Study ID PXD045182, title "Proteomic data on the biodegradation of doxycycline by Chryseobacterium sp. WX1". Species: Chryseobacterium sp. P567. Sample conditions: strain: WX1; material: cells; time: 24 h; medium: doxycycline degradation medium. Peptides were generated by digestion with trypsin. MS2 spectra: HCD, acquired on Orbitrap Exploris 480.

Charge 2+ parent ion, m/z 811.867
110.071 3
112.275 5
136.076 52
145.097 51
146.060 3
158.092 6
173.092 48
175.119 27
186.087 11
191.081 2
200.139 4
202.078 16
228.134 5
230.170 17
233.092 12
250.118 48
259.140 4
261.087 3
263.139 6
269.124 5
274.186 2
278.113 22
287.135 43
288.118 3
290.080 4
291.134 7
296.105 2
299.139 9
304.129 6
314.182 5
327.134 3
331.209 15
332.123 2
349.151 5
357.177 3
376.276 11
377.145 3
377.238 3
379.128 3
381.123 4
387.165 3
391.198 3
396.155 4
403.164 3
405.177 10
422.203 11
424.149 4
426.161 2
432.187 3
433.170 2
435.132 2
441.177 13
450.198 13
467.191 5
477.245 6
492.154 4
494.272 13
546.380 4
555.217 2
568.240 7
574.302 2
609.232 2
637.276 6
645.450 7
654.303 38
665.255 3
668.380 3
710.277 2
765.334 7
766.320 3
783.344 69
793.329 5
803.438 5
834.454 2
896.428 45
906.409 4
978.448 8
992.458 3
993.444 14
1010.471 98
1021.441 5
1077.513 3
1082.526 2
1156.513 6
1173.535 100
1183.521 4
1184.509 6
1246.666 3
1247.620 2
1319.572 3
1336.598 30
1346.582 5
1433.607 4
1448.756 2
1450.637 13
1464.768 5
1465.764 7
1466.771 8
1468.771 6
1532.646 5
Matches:
1. TANYYNIEC[+57.0215]YGVR (very high)
Molecular formula: C71H103N19O23S; Theoretical neutral mass: 1621.7195 Da; Explained intensity: 77%; Cleavages seen: 11 of 12; Precursor neutral mass: 1621.719 Da; Residues the ladder does not order: T1-A2
Ion assignments: [(136.076, "immonium Y"), (145.097, "a2"), (158.092, "y1-NH3"), (173.092, "b2"), (175.119, "y1"), (186.087, "AN internal"), (200.139, "NI-CO internal"), (228.134, "NI internal"), (250.118, "NY-CO internal"), (259.140, "a3"), (269.124, "b3-H2O"), (274.186, "y2"), (278.113, "NY internal"), (287.135, "b3"), (290.080, "EC[+57.0215] internal"), (299.139, "YY-CO internal"), (314.182, "y3-NH3"), (327.134, "YY internal"), (331.209, "y3"), (349.151, "ANY internal"), (357.177, "NIE internal"), (381.123, "C[+57.0215]YG internal"), (391.198, "YNI internal"), (403.164, "IEC[+57.0215] internal"), (422.203, "a4"), (432.187, "b4-H2O"), (433.170, "b4-NH3"), (441.177, "NYY internal"), (450.198, "b4"), (477.245, "y4-NH3"), (494.272, "y4"), (555.217, "NYYN internal"), (637.276, "y5-NH3"), (654.303, "y5"), (710.277, "b6-NH3"), (765.334, "y6-H2O"), (766.320, "y6-NH3"), (783.344, "y6"), (896.428, "y7"), (992.458, "y8-H2O"), (993.444, "y8-NH3"), (1010.471, "y8"), (1156.513, "y9-NH3"), (1173.535, "y9"), (1319.572, "y10-NH3"), (1336.598, "y10"), (1433.607, "y11-NH3"), (1450.637, "y11")]